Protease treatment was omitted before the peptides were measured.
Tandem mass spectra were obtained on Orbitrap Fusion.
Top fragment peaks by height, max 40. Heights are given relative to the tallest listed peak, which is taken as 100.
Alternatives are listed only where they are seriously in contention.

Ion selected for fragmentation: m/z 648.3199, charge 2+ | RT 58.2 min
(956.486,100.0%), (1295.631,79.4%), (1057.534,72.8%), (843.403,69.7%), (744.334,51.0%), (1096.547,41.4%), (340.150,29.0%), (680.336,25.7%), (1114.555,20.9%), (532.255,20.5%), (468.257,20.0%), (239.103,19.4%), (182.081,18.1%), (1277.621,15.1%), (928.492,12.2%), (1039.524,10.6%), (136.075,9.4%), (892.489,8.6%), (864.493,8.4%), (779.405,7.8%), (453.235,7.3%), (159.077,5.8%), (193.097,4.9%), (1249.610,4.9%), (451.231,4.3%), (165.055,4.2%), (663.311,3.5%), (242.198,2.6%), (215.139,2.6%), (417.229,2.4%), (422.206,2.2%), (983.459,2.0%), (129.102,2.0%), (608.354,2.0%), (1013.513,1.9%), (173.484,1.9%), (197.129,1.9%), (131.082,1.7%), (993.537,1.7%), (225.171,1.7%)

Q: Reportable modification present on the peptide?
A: Yes, the peptide has oxidation on M3.

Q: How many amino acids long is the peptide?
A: Number of residues: 11.

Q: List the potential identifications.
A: RIM[Oxidation]DPDVITGY, 0.99

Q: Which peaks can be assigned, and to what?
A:
131.082	internal TG-CO
136.075	Imm-Y
159.077	internal TG
182.081	y1
197.129	internal IT-H2O
215.139	internal IT
239.103	y2
242.198	a2
340.150	y3
417.229	b3
422.206	b7++
453.235	y4
468.257	b4-CH4SO
532.255	b4
680.336	b6-CH4SO
744.334	b6
779.405	b7-CH4SO
843.403	b7
892.489	b8-CH4SO
928.492	a8
956.486	b8
993.537	b9-CH4SO
1039.524	b9-H2O
1057.534	b9
1096.547	b10-H2O
1114.555	b10
1295.631	precursor

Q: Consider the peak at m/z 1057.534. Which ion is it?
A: At m/z 1057.534: b9, corresponding to the first 9 residues (RIMDPDVIT), charge 1+.